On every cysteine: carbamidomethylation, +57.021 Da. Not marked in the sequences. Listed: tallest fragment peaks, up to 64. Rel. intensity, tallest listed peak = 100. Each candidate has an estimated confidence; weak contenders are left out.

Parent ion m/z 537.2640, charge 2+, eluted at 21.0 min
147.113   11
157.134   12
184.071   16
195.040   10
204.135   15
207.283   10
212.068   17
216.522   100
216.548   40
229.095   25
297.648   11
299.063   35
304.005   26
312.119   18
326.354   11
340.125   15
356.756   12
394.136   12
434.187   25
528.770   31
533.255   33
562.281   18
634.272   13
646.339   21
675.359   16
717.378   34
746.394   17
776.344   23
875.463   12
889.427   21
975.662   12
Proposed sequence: NNQALVDDGK (99%)
Modified residues: none
Chemical formula: C43H72N14O18
Monoisotopic mass: 1072.5149 Da
Error: -1.4 ppm
Share of listed intensity explained: 29%
Protein match: CD166 antigen homolog A (alcama, Q90460)
Residues: 170-179
Residues the ladder does not order: none
Explained peaks:
m/z 147.113: y1
m/z 204.135: y2
m/z 212.068: b2-NH3
m/z 229.095: b2
m/z 340.125: b3-NH3
m/z 434.187: y4
m/z 533.255: y5
m/z 646.339: y6
m/z 717.378: y7

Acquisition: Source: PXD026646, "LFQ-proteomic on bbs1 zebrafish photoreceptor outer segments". Source species: Danio rerio. Sample details: material: photoreceptor outer segments (retina); genotype: bbs1 knockout; time: adult, 5 months; extract: sucrose gradient enriched outer segments. Proteins were subjected to digestion with trypsin. MS/MS on Q Exactive HF, fragmentation by HCD.